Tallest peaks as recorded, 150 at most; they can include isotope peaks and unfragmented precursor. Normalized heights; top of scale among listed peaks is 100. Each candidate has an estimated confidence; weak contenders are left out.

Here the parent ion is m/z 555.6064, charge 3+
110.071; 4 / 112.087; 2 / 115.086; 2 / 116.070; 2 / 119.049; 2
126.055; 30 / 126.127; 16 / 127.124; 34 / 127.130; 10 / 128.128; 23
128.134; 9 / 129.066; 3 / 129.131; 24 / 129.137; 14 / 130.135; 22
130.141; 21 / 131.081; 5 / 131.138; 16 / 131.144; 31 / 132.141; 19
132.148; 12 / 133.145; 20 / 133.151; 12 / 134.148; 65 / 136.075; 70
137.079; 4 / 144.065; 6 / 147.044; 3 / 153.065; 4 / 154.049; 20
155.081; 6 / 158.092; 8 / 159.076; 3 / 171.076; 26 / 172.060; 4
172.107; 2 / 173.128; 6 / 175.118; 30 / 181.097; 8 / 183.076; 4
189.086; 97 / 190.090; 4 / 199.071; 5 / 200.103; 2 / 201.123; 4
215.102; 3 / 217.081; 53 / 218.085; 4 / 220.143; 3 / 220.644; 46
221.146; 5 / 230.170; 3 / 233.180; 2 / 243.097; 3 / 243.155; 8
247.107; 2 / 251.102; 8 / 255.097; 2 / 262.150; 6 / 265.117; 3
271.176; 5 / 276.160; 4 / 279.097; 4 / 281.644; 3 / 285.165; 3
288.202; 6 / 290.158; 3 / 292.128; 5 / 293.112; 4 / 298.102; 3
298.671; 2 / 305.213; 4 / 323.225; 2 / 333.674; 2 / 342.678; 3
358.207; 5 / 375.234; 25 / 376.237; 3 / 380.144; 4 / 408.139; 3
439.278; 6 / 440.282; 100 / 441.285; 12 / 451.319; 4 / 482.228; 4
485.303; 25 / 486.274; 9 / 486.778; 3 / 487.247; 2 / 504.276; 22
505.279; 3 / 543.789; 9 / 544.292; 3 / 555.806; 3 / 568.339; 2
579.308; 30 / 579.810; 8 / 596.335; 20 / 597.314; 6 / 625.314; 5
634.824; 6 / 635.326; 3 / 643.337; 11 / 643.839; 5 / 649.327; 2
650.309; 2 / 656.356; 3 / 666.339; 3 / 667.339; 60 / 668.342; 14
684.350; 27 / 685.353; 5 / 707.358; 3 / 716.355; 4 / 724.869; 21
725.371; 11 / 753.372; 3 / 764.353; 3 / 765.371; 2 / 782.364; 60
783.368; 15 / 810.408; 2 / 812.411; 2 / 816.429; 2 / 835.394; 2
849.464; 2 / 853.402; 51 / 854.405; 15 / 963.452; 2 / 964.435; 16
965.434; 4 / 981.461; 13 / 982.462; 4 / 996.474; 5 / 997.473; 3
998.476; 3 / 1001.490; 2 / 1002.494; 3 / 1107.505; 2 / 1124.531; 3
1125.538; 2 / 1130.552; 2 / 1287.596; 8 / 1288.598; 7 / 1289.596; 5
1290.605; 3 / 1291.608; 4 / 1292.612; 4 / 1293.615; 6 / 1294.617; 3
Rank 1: [TMTpro]-SEYQADYESLR
Probability correct: 99%
Could also be: -
Backbone bonds with an ion: 8 of 10; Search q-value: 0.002; From protein: Apolipoprotein B-100 (APOB, P04114); Protein positions: 1600-1610; Species: Homo sapiens; Measured neutral mass: 1663.797 Da; Order not shown by the fragments: S1-Y3
Marked peaks:
imm R-NH3 112.087
reporter ion 126.127
reporter ion 127.124
reporter ion 127.130
reporter ion 128.128
reporter ion 128.134
reporter ion 129.131
reporter ion 129.137
reporter ion 130.135
reporter ion 130.141
reporter ion 131.138
reporter ion 131.144
reporter ion 132.141
reporter ion 132.148
reporter ion 133.145
reporter ion 133.151
reporter ion 134.148
imm Y 136.075
imm Y isotope 137.079
y1-NH3 158.092
y1 175.118
y2-NH3 271.176
y2 288.202
whole tag 305.213
y3-NH3 358.207
y3 375.234
y3 isotope 376.237
int YES 380.144
int DYE 408.139
y8-H2O 2+ 482.228
y4-NH3 487.247
y4 504.276
y4 isotope 505.279
y5-H2O 649.327
y5-NH3 650.309
a3 656.356
b3-H2O 666.339
y5 667.339
y5 isotope 668.342
b3 684.350
b3 isotope 685.353
y6-H2O 764.353
y6 782.364
y6 isotope 783.368
b4 812.411
y7-H2O 835.394
y7 853.402
y7 isotope 854.405
y8-H2O 963.452
y8-NH3 964.435
y8-NH3 isotope 965.434
y8 981.461
y8 isotope 982.462
b6 998.476

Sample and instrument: Origin (species): Homo sapiens. The protein sample was treated with trypsin for digestion. Which instrument and fragmentation? Orbitrap Exploris 480 and HCD.